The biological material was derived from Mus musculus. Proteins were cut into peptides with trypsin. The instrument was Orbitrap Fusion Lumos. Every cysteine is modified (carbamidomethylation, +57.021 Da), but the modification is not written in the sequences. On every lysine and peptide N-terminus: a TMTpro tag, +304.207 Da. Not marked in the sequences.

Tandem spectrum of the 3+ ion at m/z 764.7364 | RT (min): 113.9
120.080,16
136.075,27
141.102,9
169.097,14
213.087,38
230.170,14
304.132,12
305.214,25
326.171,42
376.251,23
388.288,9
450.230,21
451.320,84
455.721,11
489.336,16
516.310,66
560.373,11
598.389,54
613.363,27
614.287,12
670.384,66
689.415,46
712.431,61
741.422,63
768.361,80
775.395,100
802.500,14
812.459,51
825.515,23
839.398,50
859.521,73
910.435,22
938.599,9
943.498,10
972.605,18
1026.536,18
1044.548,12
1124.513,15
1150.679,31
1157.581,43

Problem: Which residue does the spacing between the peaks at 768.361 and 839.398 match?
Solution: Delta = 71.037; match: alanine (A) (residue mass 71.037).

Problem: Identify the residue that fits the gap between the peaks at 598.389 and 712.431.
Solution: Taking the difference yields 114.042, in agreement with asparagine (N), residue mass 114.043.

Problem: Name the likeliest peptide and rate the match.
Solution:
#1 AAS[Phospho]PGAAMTPDLLNFK 0.99

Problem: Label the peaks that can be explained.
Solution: {"F immonium": 120.080, "PD internal": 213.087, "AMT internal": 304.132, "whole tag": 305.214, "PDL internal": 326.171, "b_1": 376.251, "y_1": 451.320, "b_3-H3PO4": 516.310, "y_2": 598.389, "b_4-H3PO4": 613.363, "b_3": 614.287, "b_5-H3PO4": 670.384, "y_3": 712.431, "b_6-H3PO4": 741.422, "b_5": 768.361, "b_7-H3PO4": 812.459, "y_4": 825.515, "b_6": 839.398, "b_7": 910.435, "y_5": 938.599, "b_8-H3PO4": 943.498, "b_9-H3PO4": 1044.548, "b_9-H2O": 1124.513, "y_7": 1150.679}

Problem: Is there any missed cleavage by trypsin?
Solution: No site was missed.

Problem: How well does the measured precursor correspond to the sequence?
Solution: Referenced to the computed m/z of 764.7367, the error is -0.4 ppm.

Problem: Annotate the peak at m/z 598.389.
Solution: mz=598.389; ion=y_2; description=the last 2 residues (FK), charge 1+